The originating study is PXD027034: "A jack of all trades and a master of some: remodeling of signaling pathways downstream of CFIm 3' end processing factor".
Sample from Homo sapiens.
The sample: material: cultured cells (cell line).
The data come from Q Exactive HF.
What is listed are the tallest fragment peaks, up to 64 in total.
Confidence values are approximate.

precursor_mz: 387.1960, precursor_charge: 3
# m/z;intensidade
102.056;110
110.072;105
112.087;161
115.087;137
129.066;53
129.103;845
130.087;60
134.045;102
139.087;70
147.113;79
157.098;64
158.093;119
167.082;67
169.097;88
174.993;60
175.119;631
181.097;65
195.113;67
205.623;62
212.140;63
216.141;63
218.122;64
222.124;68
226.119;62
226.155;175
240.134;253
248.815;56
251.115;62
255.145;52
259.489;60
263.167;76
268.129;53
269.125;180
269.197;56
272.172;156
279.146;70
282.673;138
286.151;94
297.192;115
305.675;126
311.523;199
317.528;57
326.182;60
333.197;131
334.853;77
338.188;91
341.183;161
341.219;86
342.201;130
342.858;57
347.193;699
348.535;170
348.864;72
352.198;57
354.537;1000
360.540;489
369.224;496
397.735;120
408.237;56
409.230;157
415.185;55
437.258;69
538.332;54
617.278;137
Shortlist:
* ERPART[+79.9663]PPR	0.99
PTMs: phosphorylation on T6
Elemental formula: C45H79N18O16P
Calculated monoisotopic mass: 1158.5659 Da
Error: +0.2 ppm
Backbone bonds with an ion: 5 of 8
Protein's organism: Homo sapiens
Assignments: y1 175.12, y2 272.17, y3 369.22, b2 286.15, b5^2+ 305.68, y1-17 158.09, y2-17 255.15, y3-17 352.20, b2-17 269.13, b6-98^2+ 347.19, a1 102.06, precursor-98^3+ 354.54, imm R-17 112.09